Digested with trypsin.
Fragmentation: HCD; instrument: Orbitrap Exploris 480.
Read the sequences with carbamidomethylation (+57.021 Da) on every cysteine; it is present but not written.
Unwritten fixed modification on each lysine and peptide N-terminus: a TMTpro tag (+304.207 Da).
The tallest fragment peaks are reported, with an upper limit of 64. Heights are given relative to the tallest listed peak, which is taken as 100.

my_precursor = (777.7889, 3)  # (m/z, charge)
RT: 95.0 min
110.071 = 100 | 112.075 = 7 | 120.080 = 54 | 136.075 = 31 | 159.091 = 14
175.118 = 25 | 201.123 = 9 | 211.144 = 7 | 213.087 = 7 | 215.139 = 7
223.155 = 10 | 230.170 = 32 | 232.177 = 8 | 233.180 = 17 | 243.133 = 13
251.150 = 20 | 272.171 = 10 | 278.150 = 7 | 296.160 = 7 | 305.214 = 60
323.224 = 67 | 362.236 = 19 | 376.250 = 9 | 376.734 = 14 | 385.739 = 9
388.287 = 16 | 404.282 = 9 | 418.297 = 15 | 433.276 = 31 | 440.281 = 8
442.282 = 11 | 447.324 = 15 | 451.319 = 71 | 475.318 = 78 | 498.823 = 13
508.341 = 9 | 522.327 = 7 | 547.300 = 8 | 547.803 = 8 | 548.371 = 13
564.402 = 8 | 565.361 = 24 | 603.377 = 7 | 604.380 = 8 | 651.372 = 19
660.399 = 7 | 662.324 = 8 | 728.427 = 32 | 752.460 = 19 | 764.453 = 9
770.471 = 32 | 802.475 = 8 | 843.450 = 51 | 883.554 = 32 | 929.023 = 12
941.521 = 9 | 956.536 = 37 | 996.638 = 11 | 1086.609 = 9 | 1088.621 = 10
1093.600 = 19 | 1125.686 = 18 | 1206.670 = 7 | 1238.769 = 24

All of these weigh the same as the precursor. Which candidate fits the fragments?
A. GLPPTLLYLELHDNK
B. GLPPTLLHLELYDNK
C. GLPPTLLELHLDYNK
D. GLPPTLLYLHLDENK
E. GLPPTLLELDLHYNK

Option C. The b and y ions that match come to 8 for A, 10 for B, 17 for C, 8 for D and 15 for E.

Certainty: confident, 99%
Matched peaks:
110.071: Imm-H
136.075: Imm-Y
211.144: internal LP
215.139: internal TL
223.155: internal LH-28
243.133: internal LE
251.150: internal LH
278.150: internal PPT-18
296.160: internal PPT
305.214: cleaved tag
362.236: b1
447.324: a2
451.319: y1
475.318: b2
522.327: internal PPTLL
547.300: y6^2
547.803: y6^2 iso1
565.361: y2
651.372: internal PPTLLE
728.427: y3
752.460: b5-18
770.471: b5
802.475: b12^2
843.450: y4
883.554: b6
929.023: y13^2
956.536: y5
996.638: b7
1093.600: y6
1125.686: b8
1206.670: y7
1238.769: b9